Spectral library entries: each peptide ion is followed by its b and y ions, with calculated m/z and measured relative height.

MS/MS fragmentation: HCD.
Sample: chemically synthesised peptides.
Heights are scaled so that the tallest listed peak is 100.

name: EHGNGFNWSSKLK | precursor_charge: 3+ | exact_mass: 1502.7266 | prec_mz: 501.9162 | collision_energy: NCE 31
| MZ | norm. int. (%) | assignment |
| --- | --- | --- |
| 147.113 | 18 | y1+ |
| 260.197 | 15 | y2+ |
| 267.109 | 26 | b2+ |
| 281.682 | 5 | y5++ |
| 324.130 | 1 | b3+ |
| 374.721 | 9 | y6++ |
| 388.292 | 6 | y3+ |
| 431.743 | 7 | y7++ |
| 438.173 | 2 | b4+ |
| 471.696 | 2 | b8++ |
| 475.324 | 33 | y4+ |
| 495.195 | 29 | b5+ |
| 533.788 | 2 | y9++ |
| 562.356 | 100 | y5+ |
| 619.320 | 18 | y11++ |
| 642.263 | 32 | b6+ |
| 679.318 | 2 | b12++ |
| 687.849 | 4 | y12++ |
| 748.435 | 46 | y6+ |
| 756.306 | 38 | b7+ |
| 862.478 | 22 | y7+ |
| 1066.568 | 2 | y9+ |
//

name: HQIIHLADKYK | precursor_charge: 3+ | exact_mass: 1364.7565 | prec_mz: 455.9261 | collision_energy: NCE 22
| MZ | norm. int. (%) | assignment |
| --- | --- | --- |
| 147.113 | 10 | y1+ |
| 266.125 | 10 | b2+ |
| 310.176 | 8 | y2+ |
| 315.180 | 100 | b5++ |
| 369.213 | 20 | y6++ |
| 371.722 | 46 | b6++ |
| 379.209 | 8 | b3+ |
| 407.240 | 12 | b7++ |
| 437.743 | 16 | y7++ |
| 438.271 | 14 | y3+ |
| 464.754 | 32 | b8++ |
| 492.293 | 28 | b4+ |
| 528.801 | 22 | b9++ |
| 550.827 | 24 | y9++ |
| 553.298 | 10 | y4+ |
| 610.333 | 28 | b10++ |
| 614.856 | 42 | y10++ |
| 624.335 | 50 | y5+ |
| 629.352 | 26 | b5+ |
| 737.419 | 38 | y6+ |
| 874.478 | 4 | y7+ |
//

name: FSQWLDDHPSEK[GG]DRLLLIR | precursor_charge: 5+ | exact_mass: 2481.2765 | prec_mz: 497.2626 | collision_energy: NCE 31
| MZ | norm. int. (%) | assignment |
| --- | --- | --- |
| 175.119 | 6 | y1+ |
| 235.108 | 4 | b2+ |
| 288.203 | 4 | y2+ |
| 363.166 | 9 | b3+ |
| 392.282 | 3 | y6++ |
| 401.287 | 4 | y3+ |
| 449.795 | 2 | y7++ |
| 485.288 | 12 | y11+++ |
| 514.371 | 1 | y4+ |
| 530.974 | 15 | y12+++ |
| 549.246 | 10 | b4+ |
| 569.316 | 10 | y13+++ |
| 570.864 | 4 | y8++ |
| 607.659 | 75 | y14+++ |
| 627.455 | 1 | y5+ |
| 635.385 | 2 | y9++ |
| 645.353 | 31 | y15+++ |
| 678.902 | 10 | y10++ |
| 707.380 | 7 | y16+++ |
| 727.428 | 100 | y11++ |
| 795.957 | 3 | y12++ |
| 853.471 | 2 | y13++ |
| 910.984 | 2 | y14++ |
//

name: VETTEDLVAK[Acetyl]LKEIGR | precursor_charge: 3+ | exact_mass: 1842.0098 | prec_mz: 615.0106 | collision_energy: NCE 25
| MZ | norm. int. (%) | assignment |
| --- | --- | --- |
| 229.118 | 20 | b2+ |
| 330.166 | 3 | b3+ |
| 443.279 | 1 | y7++ |
| 474.267 | 1 | y4+ |
| 478.798 | 2 | y8++ |
| 528.332 | 3 | y9++ |
| 584.874 | 4 | y10++ |
| 602.362 | 1 | y5+ |
| 642.388 | 9 | y11++ |
| 706.909 | 14 | y12++ |
| 757.433 | 21 | y13++ |
| 807.957 | 100 | y14++ |
| 872.478 | 17 | y15++ |
| 956.589 | 2 | y8+ |
//

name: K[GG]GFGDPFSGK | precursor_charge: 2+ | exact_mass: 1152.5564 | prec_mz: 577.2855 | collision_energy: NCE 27
| MZ | norm. int. (%) | assignment |
| --- | --- | --- |
| 147.113 | 4 | y1+ |
| 204.134 | 12 | y2+ |
| 291.166 | 23 | y3+ |
| 300.167 | 16 | b2+ |
| 438.235 | 3 | y4+ |
| 447.235 | 25 | b3+ |
| 504.257 | 4 | b4+ |
| 535.287 | 100 | y5+ |
| 619.283 | 63 | b5+ |
| 650.314 | 6 | y6+ |
| 707.336 | 33 | y7+ |
| 716.336 | 2 | b6+ |
| 854.404 | 38 | y8+ |
| 863.405 | 13 | b7+ |
| 911.426 | 35 | y9+ |
| 950.437 | 11 | b8+ |
| 1007.458 | 4 | b9+ |
//

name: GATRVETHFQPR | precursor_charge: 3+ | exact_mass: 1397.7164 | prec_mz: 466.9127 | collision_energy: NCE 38
| MZ | norm. int. (%) | assignment |
| --- | --- | --- |
| 129.066 | 4 | b2+ |
| 175.119 | 23 | y1+ |
| 272.172 | 28 | y2+ |
| 342.682 | 15 | y5++ |
| 386.215 | 16 | b4+ |
| 400.230 | 18 | y3+ |
| 426.720 | 6 | b8++ |
| 485.283 | 4 | b5+ |
| 547.299 | 100 | y4+ |
| 614.326 | 38 | b6+ |
| 671.355 | 18 | y11++ |
| 684.358 | 12 | y5+ |
| 715.373 | 29 | b7+ |
| 785.405 | 5 | y6+ |
| 852.432 | 6 | b8+ |
//

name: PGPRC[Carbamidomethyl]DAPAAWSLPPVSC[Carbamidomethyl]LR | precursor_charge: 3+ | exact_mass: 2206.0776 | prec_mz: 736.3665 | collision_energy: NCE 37
| MZ | norm. int. (%) | assignment |
| --- | --- | --- |
| 155.081 | 4 | b2+ |
| 175.119 | 8 | y1+ |
| 288.203 | 2 | y2+ |
| 342.150 | 2 | b6++ |
| 366.197 | 11 | y6++ |
| 377.669 | 4 | b7++ |
| 414.723 | 27 | y7++ |
| 426.195 | 6 | b8++ |
| 448.234 | 2 | y3+ |
| 461.714 | 20 | b9++ |
| 497.232 | 14 | b10++ |
| 535.266 | 10 | y4+ |
| 590.272 | 2 | b11++ |
| 633.788 | 6 | b12++ |
| 634.334 | 7 | y5+ |
| 683.293 | 12 | b6+ |
| 731.387 | 36 | y6+ |
| 754.330 | 16 | b7+ |
| 828.440 | 100 | y7+ |
| 851.383 | 1 | b8+ |
| 922.420 | 9 | b9+ |
| 941.524 | 7 | y8+ |
| 978.483 | 2 | y17++ |
| 993.457 | 26 | b10+ |
| 1028.556 | 12 | y9+ |
| 1179.536 | 2 | b11+ |
| 1214.635 | 4 | y10+ |
| 1266.568 | 2 | b12+ |
//

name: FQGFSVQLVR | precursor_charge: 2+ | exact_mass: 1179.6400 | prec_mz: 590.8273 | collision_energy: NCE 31
| MZ | norm. int. (%) | assignment |
| --- | --- | --- |
| 175.119 | 8 | y1+ |
| 274.187 | 3 | y2+ |
| 276.134 | 21 | b2+ |
| 333.156 | 9 | b3+ |
| 387.271 | 4 | y3+ |
| 515.330 | 9 | y4+ |
| 517.293 | 1 | y9++ |
| 614.398 | 8 | y5+ |
| 701.430 | 24 | y6+ |
| 848.499 | 11 | y7+ |
| 905.520 | 100 | y8+ |
| 1033.579 | 2 | y9+ |
//